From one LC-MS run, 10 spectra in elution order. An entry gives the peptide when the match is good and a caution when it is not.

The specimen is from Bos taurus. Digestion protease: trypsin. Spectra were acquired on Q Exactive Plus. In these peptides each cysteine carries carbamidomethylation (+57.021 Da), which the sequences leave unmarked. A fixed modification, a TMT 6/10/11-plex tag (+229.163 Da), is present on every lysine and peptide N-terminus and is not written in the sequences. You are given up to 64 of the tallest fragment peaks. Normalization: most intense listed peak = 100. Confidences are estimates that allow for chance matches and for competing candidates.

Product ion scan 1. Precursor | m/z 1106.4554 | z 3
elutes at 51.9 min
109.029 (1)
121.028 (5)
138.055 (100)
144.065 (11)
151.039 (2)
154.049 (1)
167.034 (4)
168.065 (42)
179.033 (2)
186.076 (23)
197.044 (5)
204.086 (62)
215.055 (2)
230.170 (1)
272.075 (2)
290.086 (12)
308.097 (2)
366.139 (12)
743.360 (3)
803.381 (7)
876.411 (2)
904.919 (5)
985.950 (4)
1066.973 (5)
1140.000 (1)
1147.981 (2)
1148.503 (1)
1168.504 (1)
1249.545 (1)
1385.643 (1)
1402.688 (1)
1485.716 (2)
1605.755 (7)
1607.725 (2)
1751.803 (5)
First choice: unassigned

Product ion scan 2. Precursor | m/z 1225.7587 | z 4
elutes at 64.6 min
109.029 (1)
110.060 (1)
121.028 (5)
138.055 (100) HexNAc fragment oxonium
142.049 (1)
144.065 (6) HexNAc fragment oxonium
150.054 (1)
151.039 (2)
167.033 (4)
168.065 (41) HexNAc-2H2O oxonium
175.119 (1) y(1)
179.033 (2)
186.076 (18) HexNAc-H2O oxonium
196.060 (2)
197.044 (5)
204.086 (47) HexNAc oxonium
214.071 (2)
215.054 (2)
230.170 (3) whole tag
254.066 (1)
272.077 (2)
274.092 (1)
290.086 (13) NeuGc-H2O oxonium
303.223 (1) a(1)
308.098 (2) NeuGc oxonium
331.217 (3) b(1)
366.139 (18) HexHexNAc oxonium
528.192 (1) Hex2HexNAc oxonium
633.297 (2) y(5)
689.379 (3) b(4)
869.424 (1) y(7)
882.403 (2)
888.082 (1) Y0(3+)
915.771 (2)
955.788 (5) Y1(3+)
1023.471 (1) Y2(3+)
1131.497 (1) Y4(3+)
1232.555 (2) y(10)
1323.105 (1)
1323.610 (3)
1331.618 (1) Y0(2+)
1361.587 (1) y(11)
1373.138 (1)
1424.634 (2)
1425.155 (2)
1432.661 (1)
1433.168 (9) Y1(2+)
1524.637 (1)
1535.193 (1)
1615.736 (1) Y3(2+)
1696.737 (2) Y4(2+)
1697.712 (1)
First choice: TPFNPN[Glycan:HexNAc4Hex5NeuGc2]HTYESEFHVSQNER as its M+1 isotope
How sure: 90%
Monoisotopic mass: 4898.0034 Da
Matched intensity: 85%

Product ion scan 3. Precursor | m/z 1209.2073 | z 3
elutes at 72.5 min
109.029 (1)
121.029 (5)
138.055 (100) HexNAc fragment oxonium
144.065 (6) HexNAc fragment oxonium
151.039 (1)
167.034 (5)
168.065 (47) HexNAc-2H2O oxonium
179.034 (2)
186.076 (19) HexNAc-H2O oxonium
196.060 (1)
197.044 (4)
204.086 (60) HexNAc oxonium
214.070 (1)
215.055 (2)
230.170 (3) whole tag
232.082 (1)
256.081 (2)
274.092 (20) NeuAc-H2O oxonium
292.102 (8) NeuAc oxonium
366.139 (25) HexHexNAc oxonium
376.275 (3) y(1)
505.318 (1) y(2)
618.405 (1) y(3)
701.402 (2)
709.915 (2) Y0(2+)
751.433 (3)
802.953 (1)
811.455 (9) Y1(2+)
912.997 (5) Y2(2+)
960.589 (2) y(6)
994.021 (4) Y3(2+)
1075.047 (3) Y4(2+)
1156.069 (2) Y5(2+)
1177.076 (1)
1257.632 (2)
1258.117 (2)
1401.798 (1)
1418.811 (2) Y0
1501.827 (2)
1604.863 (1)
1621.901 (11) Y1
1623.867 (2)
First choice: N[Glycan:HexNAc4Hex5NeuAc2]DTQILEK as its M+2 isotope
How sure: 90%
Monoisotopic mass: 3622.5907 Da
Matched intensity: 89%

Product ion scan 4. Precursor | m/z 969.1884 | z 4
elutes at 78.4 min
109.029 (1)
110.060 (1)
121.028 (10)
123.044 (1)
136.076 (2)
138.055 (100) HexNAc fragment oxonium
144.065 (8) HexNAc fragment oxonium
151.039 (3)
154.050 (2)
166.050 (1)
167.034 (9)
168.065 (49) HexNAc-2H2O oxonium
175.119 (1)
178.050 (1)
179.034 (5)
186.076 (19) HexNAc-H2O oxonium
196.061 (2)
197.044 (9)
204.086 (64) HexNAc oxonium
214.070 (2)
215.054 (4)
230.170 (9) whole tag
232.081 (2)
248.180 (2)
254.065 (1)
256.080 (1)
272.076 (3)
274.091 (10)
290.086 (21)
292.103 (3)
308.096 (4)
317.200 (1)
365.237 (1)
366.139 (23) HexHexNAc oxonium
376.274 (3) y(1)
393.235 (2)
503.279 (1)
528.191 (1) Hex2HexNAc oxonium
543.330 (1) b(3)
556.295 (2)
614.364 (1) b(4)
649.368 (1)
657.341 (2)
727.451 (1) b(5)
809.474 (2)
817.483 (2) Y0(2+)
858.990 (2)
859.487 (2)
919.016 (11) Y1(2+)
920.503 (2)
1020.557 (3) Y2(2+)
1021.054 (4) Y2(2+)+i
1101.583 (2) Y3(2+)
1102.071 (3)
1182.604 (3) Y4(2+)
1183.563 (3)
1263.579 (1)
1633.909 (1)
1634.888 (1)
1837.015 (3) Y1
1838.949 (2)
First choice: LAEALTTSQNK carrying about 2239 Da of N-glycan of unsettled composition, taking the precursor as the M+1 isotope peak
How sure: 90%

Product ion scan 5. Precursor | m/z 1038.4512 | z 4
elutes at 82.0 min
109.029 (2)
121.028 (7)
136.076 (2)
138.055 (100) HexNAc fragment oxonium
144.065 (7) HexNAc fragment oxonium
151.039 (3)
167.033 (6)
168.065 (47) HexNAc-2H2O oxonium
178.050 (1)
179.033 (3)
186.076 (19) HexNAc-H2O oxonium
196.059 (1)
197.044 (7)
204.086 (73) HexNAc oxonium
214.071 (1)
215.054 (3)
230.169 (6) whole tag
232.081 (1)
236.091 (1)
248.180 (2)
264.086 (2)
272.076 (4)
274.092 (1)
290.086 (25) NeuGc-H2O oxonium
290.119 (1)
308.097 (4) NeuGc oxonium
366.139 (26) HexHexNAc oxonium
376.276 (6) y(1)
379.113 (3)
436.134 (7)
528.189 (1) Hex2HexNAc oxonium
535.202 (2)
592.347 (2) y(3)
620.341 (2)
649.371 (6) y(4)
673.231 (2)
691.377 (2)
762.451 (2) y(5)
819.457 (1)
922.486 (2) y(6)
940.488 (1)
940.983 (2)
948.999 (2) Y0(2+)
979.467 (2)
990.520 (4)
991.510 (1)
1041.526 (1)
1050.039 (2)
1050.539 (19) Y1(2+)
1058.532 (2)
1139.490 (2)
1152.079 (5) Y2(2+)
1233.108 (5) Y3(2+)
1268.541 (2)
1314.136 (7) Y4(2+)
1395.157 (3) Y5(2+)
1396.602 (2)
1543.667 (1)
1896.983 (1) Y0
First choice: N[Glycan:HexNAc4Hex7NeuGc1]SSLCALCIGSEK
How sure: 90%
Monoisotopic mass: 4149.7627 Da
Matched intensity: 81%

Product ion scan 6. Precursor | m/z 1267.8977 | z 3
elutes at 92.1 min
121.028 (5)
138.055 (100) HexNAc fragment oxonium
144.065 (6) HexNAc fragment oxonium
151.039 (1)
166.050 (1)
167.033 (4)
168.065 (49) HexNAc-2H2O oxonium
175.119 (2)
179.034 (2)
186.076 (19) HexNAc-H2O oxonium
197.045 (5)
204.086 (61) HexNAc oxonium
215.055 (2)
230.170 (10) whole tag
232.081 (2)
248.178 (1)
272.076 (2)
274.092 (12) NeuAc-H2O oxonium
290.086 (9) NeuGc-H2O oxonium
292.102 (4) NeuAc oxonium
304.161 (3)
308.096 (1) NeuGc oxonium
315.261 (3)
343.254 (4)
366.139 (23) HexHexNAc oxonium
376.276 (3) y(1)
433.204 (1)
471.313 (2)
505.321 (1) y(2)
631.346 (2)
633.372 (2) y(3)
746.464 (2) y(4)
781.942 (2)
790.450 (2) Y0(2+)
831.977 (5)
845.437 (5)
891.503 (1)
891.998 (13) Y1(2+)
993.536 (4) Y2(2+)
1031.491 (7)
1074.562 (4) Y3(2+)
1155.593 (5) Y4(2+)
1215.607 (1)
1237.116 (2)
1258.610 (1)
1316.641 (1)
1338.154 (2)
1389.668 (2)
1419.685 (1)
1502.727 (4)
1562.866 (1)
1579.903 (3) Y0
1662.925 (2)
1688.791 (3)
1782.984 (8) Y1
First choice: FN[Glycan:HexNAc4Hex5NeuAc1NeuGc1]LTEIQEK as its M+1 isotope
How sure: 90%
Monoisotopic mass: 3799.6697 Da
Matched intensity: 81%

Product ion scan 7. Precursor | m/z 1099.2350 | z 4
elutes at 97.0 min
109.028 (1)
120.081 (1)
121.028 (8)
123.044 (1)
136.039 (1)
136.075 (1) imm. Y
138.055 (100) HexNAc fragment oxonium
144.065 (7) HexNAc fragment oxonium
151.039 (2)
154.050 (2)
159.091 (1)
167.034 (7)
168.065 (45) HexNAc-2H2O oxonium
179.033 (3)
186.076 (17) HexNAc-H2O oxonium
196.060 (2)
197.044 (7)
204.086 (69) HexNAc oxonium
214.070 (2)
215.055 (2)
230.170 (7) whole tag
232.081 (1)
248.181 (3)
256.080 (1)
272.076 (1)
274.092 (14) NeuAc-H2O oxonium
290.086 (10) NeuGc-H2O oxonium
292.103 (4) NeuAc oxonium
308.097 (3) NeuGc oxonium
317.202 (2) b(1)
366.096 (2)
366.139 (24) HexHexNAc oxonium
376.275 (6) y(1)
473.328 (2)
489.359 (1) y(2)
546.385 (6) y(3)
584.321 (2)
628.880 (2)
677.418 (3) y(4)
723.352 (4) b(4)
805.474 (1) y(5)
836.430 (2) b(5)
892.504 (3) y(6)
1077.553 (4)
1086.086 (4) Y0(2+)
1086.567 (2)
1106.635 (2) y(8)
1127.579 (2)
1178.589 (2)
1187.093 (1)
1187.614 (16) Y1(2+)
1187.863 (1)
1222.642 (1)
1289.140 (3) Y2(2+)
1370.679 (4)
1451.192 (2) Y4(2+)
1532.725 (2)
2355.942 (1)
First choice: SNYELN[Glycan:HexNAc4Hex5NeuAc1NeuGc1]DTLSQMGIK as its M+2 isotope
How sure: 90%
Monoisotopic mass: 4390.9019 Da
Matched intensity: 82%

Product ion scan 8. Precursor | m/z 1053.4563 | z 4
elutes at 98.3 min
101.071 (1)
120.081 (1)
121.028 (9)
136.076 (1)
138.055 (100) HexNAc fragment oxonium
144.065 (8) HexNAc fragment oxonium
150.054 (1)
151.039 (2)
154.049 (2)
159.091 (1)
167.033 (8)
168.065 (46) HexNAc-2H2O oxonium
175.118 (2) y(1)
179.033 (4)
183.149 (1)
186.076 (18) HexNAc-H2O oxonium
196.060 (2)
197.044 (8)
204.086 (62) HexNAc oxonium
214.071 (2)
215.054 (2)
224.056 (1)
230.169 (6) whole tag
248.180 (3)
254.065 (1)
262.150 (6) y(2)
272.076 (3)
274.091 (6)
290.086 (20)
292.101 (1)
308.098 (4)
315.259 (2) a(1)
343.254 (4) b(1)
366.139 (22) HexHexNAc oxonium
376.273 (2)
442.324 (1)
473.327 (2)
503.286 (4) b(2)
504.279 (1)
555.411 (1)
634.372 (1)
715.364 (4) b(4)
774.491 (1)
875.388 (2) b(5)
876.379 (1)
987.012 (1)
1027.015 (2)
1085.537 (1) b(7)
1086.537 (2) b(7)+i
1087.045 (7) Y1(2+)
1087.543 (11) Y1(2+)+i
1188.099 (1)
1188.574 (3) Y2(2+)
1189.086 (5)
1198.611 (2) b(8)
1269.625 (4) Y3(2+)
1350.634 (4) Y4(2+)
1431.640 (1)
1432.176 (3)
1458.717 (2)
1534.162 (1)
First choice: LCPDCPLLAPLNDSR with an N-glycan of about 2239 Da, composition not settled, taking the precursor as the M+2 isotope peak
How sure: 90%

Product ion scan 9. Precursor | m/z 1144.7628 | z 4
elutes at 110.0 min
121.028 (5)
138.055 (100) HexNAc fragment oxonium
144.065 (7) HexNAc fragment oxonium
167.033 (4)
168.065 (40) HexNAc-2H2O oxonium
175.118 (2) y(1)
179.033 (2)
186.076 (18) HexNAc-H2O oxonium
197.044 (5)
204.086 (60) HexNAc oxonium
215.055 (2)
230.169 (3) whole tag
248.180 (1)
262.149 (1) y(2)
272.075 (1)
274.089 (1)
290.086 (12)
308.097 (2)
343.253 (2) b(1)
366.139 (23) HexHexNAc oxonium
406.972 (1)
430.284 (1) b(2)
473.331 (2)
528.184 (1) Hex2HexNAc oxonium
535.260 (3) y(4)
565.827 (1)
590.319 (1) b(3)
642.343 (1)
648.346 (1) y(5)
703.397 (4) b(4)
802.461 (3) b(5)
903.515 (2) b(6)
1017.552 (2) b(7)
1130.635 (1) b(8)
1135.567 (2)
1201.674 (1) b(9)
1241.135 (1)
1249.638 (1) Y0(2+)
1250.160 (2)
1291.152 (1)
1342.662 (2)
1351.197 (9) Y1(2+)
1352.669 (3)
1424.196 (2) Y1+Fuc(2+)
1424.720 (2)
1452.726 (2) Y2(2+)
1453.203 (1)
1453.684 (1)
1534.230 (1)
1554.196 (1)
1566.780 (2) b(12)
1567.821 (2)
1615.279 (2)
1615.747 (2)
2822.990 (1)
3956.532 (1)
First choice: LSCLVTNLASYDGLNISWSR with an N-glycan of about 2077 Da, composition not settled, taking the precursor as the M+1 isotope peak
How sure: 90%

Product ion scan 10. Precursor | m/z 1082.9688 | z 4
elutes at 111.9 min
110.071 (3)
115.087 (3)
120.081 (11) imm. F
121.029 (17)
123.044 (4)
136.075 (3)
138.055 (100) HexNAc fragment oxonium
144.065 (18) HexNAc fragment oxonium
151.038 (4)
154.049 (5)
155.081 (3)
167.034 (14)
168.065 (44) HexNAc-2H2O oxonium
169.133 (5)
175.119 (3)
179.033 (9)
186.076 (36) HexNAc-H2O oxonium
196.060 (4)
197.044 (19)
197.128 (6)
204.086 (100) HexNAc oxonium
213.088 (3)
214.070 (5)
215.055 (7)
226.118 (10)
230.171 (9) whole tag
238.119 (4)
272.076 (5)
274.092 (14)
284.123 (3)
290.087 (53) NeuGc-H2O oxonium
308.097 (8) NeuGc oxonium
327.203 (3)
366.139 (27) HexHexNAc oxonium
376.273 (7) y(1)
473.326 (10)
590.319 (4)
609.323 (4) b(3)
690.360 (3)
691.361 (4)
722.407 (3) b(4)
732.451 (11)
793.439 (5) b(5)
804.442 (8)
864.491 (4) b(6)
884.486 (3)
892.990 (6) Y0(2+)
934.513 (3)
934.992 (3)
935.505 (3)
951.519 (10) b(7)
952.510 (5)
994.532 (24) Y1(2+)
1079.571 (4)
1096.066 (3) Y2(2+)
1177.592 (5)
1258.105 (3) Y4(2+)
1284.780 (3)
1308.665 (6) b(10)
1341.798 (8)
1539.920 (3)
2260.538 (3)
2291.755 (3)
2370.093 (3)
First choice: TFMLAASWNGTK, glycosylated (about 2544 Da of glycan, composition uncertain)
How sure: 90%